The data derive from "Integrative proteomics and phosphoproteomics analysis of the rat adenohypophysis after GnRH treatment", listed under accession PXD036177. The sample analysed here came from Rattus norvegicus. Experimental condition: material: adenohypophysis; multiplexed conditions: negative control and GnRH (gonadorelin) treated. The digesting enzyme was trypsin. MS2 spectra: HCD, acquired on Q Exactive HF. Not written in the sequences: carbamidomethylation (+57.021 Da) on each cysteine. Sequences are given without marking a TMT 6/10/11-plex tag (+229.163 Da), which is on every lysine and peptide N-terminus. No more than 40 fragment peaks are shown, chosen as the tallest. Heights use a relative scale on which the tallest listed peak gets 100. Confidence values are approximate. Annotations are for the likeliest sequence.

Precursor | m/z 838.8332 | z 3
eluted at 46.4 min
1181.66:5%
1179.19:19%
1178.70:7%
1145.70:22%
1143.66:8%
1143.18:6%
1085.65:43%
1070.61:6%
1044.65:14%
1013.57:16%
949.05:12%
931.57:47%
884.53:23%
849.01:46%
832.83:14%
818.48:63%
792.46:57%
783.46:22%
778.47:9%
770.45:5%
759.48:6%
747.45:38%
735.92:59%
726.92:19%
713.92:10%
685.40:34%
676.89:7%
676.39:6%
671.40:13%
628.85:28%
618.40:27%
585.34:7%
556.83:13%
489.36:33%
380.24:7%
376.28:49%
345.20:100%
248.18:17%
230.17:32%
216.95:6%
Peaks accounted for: 230.17 intact tag, 345.20 b1, 376.28 y1, 380.24 b3 2+, 489.36 y2, 556.83 b7 2+, 585.34 b8 2+, 618.40 y3, 628.85 b9 2+, 676.39 b10-H2O 2+, 676.89 b10-H2O 2+ 13C, 685.40 b10 2+, 726.92 b11-H2O 2+, 735.92 b11 2+, 747.45 y4, 759.48 b3, 783.46 b12-H2O 2+, 792.46 b12 2+, 818.48 y5, 832.83 parent-H2O 3+, 849.01 b13 2+, 884.53 b14 2+, 931.57 y6, 949.05 b15 2+, 1013.57 b16 2+, 1044.65 y7, 1085.65 y17 2+, 1145.70 y8
Shortlist:
#1 N(deam)GKPAGQGSITILAEEIK (confident)
Calculated monoisotopic mass: 2513.4673 Da
Mass error: +4.1 ppm
Matched intensity: 88%
Bond coverage: 13 of 17
Protein: Copine 3 (Cpne3, D3ZLA3)
Species: Rattus norvegicus
Observed mass: 2513.478 Da
Stretches of unproven order: G2-K3, P4-Q7